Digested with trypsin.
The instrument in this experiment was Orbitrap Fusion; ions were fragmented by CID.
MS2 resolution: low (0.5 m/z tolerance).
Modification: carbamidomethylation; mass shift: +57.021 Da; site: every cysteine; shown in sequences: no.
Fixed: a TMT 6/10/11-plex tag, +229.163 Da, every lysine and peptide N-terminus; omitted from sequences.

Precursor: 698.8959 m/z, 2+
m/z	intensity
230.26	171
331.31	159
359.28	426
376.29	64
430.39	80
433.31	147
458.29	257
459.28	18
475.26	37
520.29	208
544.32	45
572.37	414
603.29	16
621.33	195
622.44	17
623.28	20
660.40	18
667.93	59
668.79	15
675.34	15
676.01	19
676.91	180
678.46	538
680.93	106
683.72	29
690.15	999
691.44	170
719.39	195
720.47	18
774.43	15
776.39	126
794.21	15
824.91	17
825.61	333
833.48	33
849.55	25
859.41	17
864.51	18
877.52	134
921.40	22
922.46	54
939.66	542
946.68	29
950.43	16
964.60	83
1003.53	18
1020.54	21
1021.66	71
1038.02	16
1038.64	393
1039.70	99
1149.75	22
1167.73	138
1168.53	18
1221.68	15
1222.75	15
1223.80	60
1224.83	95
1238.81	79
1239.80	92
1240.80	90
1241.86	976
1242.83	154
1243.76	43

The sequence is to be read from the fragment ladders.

Charge 2+ and m/z 698.8959 put the neutral mass of the precursor at 1395.777 Da.

y ladder from the C-terminus, baseline water + proton = 19.018:
y1 376.29: +357.27 = K(+229.16)
y2 433.31: +57.02 = G
y3 520.29: +86.98 = S
y4 621.33: +101.04 = T
y5 678.46: +57.13 = G
y6 825.61: +147.15 = F
y7 939.66: +114.05 = N
y8 1038.64: +98.98 = V
Difference between MH+ and the last y ion: 358.14 = E with the terminal +229.16

b series, read from the N-terminus, beginning at a proton (1.007):
b1 359.28: +358.27 = E with the terminal +229.16
b2 458.29: +99.01 = V
b3 572.37: +114.08 = N
b4 719.39: +147.02 = F
b5 776.39: +57.00 = G
b6 877.52: +101.13 = T
b7 964.60: +87.08 = S
Delta (MH+ - H2O - last b): 414.17 = a gap, perhaps G + K(+229.16)

The assignment is EVNFGTSGK, and calculation gives its mass as 1395.776 Da.

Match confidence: near certain
Peak assignments: 690.15 p-H2O++, 939.66 y7+, 678.46 y5+, 359.28 b1+, 572.37 b3+, 1038.64 y8+, 825.61 y6+, 458.29 b2+, 520.29 y3+, 719.39 b4+, 621.33 y4+, 691.44 a4+, 331.31 a1+, 433.31 y2+, 877.52 b6+, 776.39 b5+, 1039.70 y8+ iso1, 964.60 b7+, 430.39 a2+, 376.29 y1+, 922.46 y7-NH3+, 544.32 a3+, 849.55 a6+, 921.40 y7-H2O+, 1020.54 y8-H2O+, 1003.53 b8-H2O+, 459.28 b2+ iso1, 720.47 b4+ iso1, 622.44 y4+ iso1